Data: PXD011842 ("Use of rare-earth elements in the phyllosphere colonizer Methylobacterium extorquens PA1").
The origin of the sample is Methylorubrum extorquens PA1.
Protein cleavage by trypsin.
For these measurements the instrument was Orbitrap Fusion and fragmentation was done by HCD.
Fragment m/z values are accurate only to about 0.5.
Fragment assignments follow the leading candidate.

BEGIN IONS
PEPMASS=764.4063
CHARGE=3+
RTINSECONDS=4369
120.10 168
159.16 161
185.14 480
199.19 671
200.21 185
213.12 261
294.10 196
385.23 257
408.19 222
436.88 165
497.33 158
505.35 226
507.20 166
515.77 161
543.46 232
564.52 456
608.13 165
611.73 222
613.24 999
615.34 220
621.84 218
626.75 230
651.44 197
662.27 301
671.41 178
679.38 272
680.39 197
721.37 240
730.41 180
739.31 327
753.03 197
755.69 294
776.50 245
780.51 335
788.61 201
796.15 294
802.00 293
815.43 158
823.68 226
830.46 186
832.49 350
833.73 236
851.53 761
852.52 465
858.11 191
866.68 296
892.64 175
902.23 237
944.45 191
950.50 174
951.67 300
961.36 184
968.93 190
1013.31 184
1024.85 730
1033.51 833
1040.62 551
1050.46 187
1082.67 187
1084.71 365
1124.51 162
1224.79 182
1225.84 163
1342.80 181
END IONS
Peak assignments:
408.19 y_3 +NFK
564.52 y_5 +GV
679.38 y_6 +D
780.51 y_7 +T
851.53 y_8 +A
950.50 y_9 +V
902.23 y_18^2
213.12 b_2 +VL
1084.71 b_10
621.84 b_12^2 +AS
671.41 b_13^2 +V
721.37 b_14^2 +V
185.14 a_2
120.10 imm F
852.52 y_8 isotope
Top hit: VLFEGRPLDGASVVATDGVNFK
Confidence: 99%
Modified residues: none
Elemental formula: C103H163N27O32
Monoisotopic mass: 2290.1957 Da
Intensity explained: 27%
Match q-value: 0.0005
Precursor neutral mass: 2290.197 Da
Residues whose order the peaks leave open: V1-L2, F3-E4, G5-G10, A11-S12, G18-V19, N20-K22